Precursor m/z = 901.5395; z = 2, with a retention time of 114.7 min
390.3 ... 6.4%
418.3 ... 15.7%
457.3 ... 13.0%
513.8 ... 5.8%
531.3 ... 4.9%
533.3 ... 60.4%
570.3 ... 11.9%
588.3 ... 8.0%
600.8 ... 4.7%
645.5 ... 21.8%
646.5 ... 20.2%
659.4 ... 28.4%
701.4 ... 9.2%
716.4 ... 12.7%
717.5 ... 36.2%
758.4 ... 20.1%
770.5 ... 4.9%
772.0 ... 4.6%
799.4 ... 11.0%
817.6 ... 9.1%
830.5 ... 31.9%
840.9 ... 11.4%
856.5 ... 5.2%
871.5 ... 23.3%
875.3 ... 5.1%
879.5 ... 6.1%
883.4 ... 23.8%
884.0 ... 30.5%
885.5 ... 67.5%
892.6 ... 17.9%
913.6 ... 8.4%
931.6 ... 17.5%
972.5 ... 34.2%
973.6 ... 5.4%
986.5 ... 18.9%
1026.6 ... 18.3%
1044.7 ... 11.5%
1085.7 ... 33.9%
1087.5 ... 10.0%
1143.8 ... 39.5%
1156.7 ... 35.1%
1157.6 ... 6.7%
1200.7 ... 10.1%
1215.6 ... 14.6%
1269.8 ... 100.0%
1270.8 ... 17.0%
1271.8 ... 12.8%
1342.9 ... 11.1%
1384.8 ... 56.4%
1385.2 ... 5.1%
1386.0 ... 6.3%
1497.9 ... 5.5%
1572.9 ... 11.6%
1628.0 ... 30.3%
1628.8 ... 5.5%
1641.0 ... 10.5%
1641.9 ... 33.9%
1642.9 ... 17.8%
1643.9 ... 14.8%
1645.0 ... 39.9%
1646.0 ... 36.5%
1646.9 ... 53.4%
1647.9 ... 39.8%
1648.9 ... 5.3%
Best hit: [TMTpro]-LDLALTLVGAALGDR [very high]
PTMs: a TMTpro tag on the N-terminus
Elemental formula: C74[13C]7H141N19[15N]2O24
Precursor mass error: +0.6 ppm
Explained intensity: 54%
Cleavages seen: 12 of 14
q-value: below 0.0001
From protein: HTH tetR-type domain-containing protein (KY5_1542, A0A291Q466)
Protein positions: 160-174
Organism: Streptomyces formicae
Measured neutral mass: 1801.064 Da
Order not fixed by the main ion series: L12-D14
Annotation: 1269.8 y13, 533.3 b2, 1384.8 y14, 1143.8 b8, 717.5 b4, 1156.7 y12, 972.5 y10, 1085.7 y11, 830.5 b5, 1628.0 b14, 659.4 y7, 871.5 y9, 646.5 b3, 758.4 y8, 1026.6 b7-H2O, 892.6 precursor-H2O^2, 931.6 b6, 1270.8 y13 iso1, 418.3 b1, 1044.7 b7, 1342.9 b11, 1200.7 b9, 913.6 b6-H2O, 1157.6 y12 iso1, 390.3 a1, 1628.8 b14 iso1, 973.6 y10 iso1, 531.3 y5

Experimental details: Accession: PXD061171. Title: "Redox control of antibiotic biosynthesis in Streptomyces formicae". The sample was prepared from Streptomyces formicae. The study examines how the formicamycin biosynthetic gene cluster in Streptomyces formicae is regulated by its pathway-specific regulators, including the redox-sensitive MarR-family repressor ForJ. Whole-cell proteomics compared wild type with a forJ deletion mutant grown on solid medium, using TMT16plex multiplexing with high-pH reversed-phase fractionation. Sample details: material: whole-cell biomass; medium: SFM agar; time: 5 days growth. Protease used: trypsin. For these measurements the instrument was Orbitrap Eclipse and fragmentation was done by CID. Expect fragment mass errors of up to 0.5 m/z.